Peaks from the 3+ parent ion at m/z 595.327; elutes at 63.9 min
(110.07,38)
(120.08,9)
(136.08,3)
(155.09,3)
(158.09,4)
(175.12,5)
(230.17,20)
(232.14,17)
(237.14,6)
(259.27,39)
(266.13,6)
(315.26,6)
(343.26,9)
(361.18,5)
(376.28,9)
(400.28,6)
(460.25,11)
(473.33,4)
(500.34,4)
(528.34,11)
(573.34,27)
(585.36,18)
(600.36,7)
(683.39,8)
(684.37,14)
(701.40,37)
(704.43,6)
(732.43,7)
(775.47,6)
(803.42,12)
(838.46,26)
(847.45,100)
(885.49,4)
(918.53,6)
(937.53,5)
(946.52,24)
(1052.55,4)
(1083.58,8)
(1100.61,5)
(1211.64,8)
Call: [+229.1629]-IGQGFDVHQLVEGR, 0.99
Elemental formula: C76[13C]4H127N22[15N]O23
Calculated mass: 1782.9580 Da
Share of listed intensity explained: 83%
Cleavages seen: 13 of 13
Species: Bacillus subtilis
Neutral mass: 1782.959 Da
Order not shown by the fragments: none
Peak annotations:
(110.07,38) imm(H)
(120.08,9) imm(F)
(136.08,3) ?
(155.09,3) ?
(158.09,4) y1-NH3
(175.12,5) y1
(230.17,20) cleaved tag
(232.14,17) y2
(237.14,6) internal VH
(259.27,39) ?
(266.13,6) internal HQ
(315.26,6) a1
(343.26,9) b1
(361.18,5) y3
(376.28,9) ?
(400.28,6) b2
(460.25,11) y4
(473.33,4) ?
(500.34,4) a3
(528.34,11) b3
(573.34,27) y5
(585.36,18) b4
(600.36,7) ?
(683.39,8) y6-H2O
(684.37,14) y6-NH3
(701.40,37) y6
(704.43,6) a5
(732.43,7) b5
(775.47,6) ?
(803.42,12) ?
(838.46,26) y7
(847.45,100) b6
(885.49,4) ?
(918.53,6) a7
(937.53,5) y8
(946.52,24) b7
(1052.55,4) y9
(1083.58,8) b8
(1100.61,5) ?
(1211.64,8) b9

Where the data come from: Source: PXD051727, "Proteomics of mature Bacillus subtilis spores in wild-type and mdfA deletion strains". Sample species: Bacillus subtilis PY79. Sample details: strain: PY79; material: mature spores; extract: high pH reversed-phase peptide fraction; fraction: 4. Digested with trypsin. Spectra from Orbitrap Fusion.